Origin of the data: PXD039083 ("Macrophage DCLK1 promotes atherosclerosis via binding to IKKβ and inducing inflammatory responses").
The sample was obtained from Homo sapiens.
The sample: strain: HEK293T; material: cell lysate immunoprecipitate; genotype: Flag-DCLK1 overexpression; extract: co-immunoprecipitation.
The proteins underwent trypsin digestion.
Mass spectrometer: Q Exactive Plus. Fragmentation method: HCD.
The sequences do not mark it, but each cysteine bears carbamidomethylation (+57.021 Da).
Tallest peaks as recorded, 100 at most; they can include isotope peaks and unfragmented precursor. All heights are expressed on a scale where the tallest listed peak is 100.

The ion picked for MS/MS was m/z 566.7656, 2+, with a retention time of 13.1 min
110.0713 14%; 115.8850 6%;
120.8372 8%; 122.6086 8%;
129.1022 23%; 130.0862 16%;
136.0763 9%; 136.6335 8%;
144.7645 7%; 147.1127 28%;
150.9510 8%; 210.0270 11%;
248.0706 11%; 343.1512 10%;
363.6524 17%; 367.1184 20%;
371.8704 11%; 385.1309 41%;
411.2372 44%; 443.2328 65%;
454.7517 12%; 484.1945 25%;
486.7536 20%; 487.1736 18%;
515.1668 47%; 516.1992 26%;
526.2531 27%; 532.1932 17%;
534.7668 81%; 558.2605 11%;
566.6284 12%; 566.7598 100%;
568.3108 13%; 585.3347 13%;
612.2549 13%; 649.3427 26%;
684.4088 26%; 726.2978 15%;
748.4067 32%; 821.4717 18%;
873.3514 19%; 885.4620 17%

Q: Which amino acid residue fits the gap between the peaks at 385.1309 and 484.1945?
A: The two peaks differ by 99.0636; this matches valine (V), residue mass 99.0684.

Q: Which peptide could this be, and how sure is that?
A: CSHVQNM(ox)IK
ID confidence: 0.99

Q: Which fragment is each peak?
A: prec-CH4SO^2 = 534.7668 | y7^2 = 443.2328 | y7-CH4SO^2 = 411.2372 | b3 = 385.1309 | y6 = 748.4067 | y1 = 147.1127 | y6-CH4SO = 684.4088 | y5 = 649.3427 | b4 = 484.1945 | y1-H2O = 129.1022 | b3-H2O = 367.1184 | y8^2 = 486.7536 | b7 = 873.3514 | b6^2 = 363.6524 | y7 = 885.4620 | y1-NH3 = 130.0862 | b6 = 726.2978 | imm(H) = 110.0713 | b5 = 612.2549 | y5-CH4SO = 585.3347 | y8-CH4SO^2 = 454.7517 | b2 = 248.0706 | prec-NH3^2 = 558.2605